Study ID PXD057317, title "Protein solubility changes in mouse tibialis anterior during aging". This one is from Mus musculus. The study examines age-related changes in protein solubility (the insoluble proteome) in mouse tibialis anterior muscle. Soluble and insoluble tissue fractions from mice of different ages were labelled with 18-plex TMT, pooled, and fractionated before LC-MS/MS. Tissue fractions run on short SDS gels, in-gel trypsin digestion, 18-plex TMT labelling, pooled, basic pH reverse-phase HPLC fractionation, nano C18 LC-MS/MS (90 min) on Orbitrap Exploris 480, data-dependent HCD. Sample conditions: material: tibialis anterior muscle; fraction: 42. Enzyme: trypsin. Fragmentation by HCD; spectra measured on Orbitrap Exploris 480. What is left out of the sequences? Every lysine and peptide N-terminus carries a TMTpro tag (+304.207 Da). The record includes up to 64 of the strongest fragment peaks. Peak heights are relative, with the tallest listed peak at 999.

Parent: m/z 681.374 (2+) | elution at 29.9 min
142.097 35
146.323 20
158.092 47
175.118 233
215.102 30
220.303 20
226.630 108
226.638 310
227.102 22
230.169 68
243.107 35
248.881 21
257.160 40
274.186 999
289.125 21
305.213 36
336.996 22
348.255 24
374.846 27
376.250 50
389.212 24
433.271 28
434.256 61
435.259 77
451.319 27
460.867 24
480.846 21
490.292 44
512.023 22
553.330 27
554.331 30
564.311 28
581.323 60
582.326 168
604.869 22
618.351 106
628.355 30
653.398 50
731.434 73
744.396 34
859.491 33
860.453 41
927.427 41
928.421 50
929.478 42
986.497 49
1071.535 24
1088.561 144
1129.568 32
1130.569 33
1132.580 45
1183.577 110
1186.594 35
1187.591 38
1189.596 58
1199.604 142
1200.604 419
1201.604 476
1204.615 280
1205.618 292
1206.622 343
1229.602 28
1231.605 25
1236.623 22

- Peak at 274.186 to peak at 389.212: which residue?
  Gap 115.026: aspartate (D), residue mass 115.027.

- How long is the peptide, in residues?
  Number of residues: 10.

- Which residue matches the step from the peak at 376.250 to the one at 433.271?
  Spacing 57.021 -> glycine (G), residue mass 57.021.

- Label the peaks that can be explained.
  175.118 [y1]; 274.186 [y2]; 389.212 [y3]; 744.396 [y6]; 929.478 [y8]; 986.497 [y9]; 376.250 [b1]; 433.271 [b2]; 490.292 [b3]; 618.351 [b4]; 731.434 [b5]; 859.491 [b6]; 1088.561 [b8]; 158.092 [y1-NH3]; 257.160 [y2-NH3]; 1071.535 [b8-NH3]; 348.255 [a1]; 243.107 [internal-GGQ]; 305.213 [cleaved tag]

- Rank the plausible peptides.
  AGGQLQNDVR
Confidence in the match: very strong, 99%

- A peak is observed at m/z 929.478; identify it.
  Peak at m/z 929.478, assigned y8: the last 8 residues (GQLQNDVR), charge 1+.

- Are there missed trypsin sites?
  Zero missed sites.

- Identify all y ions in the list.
  y1, y2, y3, y6, y8 and y9.

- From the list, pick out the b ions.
  b1, b2, b3, b4, b5, b6 and b8.